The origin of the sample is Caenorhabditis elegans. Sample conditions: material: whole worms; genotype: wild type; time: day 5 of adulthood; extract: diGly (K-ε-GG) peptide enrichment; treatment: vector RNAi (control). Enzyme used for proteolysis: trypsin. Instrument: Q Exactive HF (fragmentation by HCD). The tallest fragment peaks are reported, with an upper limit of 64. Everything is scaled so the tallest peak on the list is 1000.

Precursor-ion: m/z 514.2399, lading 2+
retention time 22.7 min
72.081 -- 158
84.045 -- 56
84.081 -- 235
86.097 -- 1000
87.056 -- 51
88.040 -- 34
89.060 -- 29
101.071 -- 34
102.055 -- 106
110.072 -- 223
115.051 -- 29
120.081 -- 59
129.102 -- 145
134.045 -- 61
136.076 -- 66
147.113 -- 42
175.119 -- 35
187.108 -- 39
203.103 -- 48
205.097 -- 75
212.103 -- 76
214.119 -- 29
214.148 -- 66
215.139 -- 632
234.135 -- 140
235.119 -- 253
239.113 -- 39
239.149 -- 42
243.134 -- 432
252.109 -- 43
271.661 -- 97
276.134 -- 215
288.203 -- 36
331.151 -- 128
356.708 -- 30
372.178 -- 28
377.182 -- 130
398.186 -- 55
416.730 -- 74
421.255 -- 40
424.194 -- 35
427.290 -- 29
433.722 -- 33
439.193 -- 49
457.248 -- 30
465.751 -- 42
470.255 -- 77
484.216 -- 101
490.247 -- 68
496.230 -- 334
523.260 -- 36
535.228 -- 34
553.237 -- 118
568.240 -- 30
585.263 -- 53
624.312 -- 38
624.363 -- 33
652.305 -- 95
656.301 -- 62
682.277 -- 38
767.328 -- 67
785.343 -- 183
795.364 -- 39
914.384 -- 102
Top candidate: LEEATHNVD
Probability: 99%
Other possibilities: none
Chemical formula: C42H66N12O18
Mass error: +3.3 ppm
Intensity explained: 54%
Bonds covered: 7 of 8
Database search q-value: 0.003
Termini: one end was not made by the enzyme
Order taken from the database: H6-N7
Interpreted peaks: {"86.097": "imm L/I", "215.139": "a2+", "243.134": "b2+", "110.072": "imm H", "785.343": "y7+", "72.081": "imm V", "102.055": "imm E", "914.384": "y8+", "484.216": "y4+", "767.328": "y7-H2O+", "656.301": "y6+", "134.045": "y1+", "84.045": "imm E-H2O", "398.186": "b7++", "585.263": "y5+", "87.056": "imm N", "439.193": "internal EATH", "252.109": "internal HN", "239.113": "internal TH", "795.364": "b7+", "424.194": "internal ATHN", "88.040": "imm D", "568.240": "y5-NH3+", "214.119": "internal NV", "372.178": "b3+"}